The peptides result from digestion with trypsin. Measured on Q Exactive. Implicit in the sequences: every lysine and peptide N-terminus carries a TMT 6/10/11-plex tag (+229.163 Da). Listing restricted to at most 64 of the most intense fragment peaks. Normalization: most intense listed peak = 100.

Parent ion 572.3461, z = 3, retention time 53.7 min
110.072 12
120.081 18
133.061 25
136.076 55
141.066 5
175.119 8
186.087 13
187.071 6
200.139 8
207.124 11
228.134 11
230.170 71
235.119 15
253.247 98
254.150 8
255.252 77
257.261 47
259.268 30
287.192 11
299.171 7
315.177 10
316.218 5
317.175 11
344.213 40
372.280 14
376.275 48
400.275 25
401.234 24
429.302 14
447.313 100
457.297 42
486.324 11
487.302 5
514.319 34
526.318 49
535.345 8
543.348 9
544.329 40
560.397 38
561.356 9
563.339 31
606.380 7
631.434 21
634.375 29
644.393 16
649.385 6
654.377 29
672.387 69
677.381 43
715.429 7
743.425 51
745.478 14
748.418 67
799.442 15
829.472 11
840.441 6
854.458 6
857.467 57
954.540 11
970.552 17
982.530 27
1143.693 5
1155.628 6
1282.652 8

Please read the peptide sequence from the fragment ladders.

The neutral mass of the precursor (m/z 572.3461, 3+) is 1714.016 Da.

From the C-terminus, the y series, with water plus one proton (19.018) as its origin:
y1 376.275: +357.257 = K(+229.16)
y2 447.313: +71.038 = A
y3 560.397: +113.084 = L/I
y4 631.434: +71.037 = A
y5 745.478: +114.044 = N
From the end of the y ladder to the whole peptide (MH+): 969.55 = an unassigned stretch

b series (read from the N-terminus; start 1.007, a proton):
b1 344.213: +343.206 = N with the terminal +229.16
b2 457.297: +113.084 = L/I
b3 544.329: +87.032 = S
b4 672.387: +128.058 = Q
b5 743.425: +71.038 = A
b6 857.467: +114.042 = N
b7 970.552: +113.085 = L/I
b9 1155.628: +185.076 = a gap (could be A + N, or G + Q, in either order)
Taking water and the last b ion from MH+ leaves 541.39 = an unassigned stretch

Matched to NLSQANLNALAK, 1714.014 Da calc. The mass differences alone cannot distinguish L from I.

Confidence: firm, 99%
Annotation:
376.275,y1
447.313,y2
560.397,y3
631.434,y4
316.218,y4^2
745.478,y5
344.213,b1
457.297,b2
544.329,b3
672.387,b4
743.425,b5
857.467,b6
970.552,b7
1155.628,b9
526.318,b3-H2O
654.377,b4-H2O
840.441,b6-NH3
429.302,a2
644.393,a4
715.429,a5
829.472,a6
299.171,int(ANL)
230.170,whole tag
Another precursor seems to contribute: GIYAYGFEKPSAIQQR, 4+, precursor 572.32. Ions: y1 175.119, b2 400.275, b3 563.339, b4 634.375, y7 799.442, b6 854.458